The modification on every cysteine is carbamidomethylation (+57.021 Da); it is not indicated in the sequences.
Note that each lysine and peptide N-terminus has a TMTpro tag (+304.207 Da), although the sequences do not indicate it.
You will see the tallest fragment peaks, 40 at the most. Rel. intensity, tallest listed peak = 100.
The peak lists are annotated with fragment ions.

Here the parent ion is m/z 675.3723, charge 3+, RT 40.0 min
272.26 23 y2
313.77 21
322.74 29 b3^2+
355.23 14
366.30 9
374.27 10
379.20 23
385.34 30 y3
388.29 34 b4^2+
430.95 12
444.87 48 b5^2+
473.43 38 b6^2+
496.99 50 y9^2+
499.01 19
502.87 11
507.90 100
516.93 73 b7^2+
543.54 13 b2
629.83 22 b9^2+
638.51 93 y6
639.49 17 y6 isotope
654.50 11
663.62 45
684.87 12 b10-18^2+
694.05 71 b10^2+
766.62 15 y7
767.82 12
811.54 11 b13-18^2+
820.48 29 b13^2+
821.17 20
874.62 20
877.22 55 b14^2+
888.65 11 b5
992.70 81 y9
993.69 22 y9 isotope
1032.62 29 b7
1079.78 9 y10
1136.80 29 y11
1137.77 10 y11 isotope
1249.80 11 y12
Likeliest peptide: THTMLGSPEQPGVIPR
Chance of being right: 99%
Mods: only the fixed ones | Elemental formula: C82[13C]7H147N23[15N]2O26S | Theoretical neutral mass: 2023.0845 Da | Error: +5.2 ppm | Explained intensity: 73% | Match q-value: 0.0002 | Protein match: Kinesin-like protein KIF22 (KIF22, Q14807) | Taxon: Homo sapiens | Stretches of unproven order: T1-H2, P8-E9, P11-V13, P15-R16

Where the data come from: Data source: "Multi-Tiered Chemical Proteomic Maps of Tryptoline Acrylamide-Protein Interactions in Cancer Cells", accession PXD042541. Sample: Homo sapiens. Protease for the digest: trypsin. The method of fragmentation was CID. Fragment tolerance: 0.5 m/z.